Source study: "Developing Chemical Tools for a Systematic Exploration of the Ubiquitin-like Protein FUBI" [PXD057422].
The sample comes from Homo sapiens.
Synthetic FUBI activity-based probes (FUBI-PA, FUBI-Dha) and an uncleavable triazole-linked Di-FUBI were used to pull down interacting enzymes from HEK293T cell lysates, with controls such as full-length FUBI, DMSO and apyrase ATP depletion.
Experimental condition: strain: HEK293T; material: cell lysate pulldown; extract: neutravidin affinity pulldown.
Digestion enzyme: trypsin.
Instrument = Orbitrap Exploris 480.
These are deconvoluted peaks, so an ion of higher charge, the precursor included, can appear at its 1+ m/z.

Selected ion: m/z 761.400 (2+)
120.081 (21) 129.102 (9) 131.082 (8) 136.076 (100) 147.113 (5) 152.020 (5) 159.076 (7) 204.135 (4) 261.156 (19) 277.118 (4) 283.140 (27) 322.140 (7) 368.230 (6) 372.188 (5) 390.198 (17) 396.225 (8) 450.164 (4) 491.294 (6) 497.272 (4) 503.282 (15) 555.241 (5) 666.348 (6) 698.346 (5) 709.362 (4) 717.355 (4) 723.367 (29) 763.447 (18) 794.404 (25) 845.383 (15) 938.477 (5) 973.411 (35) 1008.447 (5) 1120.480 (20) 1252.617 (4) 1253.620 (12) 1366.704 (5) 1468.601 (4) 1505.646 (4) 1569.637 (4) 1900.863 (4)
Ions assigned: 129.102 is a2, 491.294 is y4, 1252.617 is y10, 709.362 is y5
Sequences that fit:
  GVISDILDW[Dioxidation]KTSR, 0.40
Precursor neutral mass: 1520.785 Da